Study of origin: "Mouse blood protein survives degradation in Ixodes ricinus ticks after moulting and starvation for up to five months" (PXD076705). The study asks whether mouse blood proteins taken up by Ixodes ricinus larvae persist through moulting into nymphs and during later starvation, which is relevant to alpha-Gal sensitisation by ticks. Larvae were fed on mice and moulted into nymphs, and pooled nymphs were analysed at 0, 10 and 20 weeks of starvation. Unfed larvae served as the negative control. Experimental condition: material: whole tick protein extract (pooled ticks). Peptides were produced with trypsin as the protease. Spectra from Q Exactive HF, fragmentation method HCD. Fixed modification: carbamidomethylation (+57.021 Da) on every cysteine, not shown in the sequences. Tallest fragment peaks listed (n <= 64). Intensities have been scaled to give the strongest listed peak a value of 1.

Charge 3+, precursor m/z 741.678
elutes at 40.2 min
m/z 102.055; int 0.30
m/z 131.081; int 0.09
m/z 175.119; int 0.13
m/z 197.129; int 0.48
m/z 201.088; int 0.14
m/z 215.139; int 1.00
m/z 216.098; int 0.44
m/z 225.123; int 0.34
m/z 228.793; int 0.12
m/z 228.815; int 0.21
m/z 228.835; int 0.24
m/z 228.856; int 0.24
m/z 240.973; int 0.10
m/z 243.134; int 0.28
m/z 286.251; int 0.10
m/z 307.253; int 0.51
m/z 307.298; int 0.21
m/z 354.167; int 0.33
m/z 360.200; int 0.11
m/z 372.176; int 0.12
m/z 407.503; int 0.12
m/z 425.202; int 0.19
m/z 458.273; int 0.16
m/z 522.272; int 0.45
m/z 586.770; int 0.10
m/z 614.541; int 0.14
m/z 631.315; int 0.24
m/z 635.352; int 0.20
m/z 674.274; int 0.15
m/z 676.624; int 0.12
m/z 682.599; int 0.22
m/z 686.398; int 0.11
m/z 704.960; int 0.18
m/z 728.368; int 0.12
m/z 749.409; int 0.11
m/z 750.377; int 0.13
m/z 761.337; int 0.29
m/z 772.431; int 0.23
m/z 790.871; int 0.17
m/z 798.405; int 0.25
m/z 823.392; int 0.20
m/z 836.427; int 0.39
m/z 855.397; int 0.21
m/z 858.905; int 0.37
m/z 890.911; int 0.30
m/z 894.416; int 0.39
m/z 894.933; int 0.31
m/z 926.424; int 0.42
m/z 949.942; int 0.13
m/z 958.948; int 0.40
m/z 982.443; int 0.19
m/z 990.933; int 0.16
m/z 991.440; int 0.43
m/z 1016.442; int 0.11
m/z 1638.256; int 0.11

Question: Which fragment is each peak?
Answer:
m/z 102.055: a1
m/z 175.119: y1
m/z 201.088: int EA
m/z 215.139: a2
m/z 225.123: b2-H2O
m/z 243.134: b2
m/z 354.167: b3-H2O
m/z 372.176: b3
m/z 425.202: b4-H2O
m/z 458.273: y4-CH4SO
m/z 522.272: y4
m/z 635.352: y5
m/z 749.409: y6
m/z 772.431: y7-CH4SO
m/z 790.871: y14++
m/z 823.392: y15-CH4SO++
m/z 836.427: y7
m/z 855.397: y15++
m/z 890.911: y16++
m/z 926.424: y17++
m/z 958.948: y18-CH4SO++
m/z 982.443: y18-NH3++
m/z 990.933: y18++
m/z 1016.442: b19-NH3++

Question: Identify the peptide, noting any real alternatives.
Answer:
1. ELEAAEDRADSAESNLSM[+15.9949]IR - near certain, 99%

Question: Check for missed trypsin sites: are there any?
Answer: Uncut after R8; total 1.

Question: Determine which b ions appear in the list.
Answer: b2 and b3.

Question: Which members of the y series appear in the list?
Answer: y1, y4, y5, y6, y7, y14, y15, y16, y17 and y18.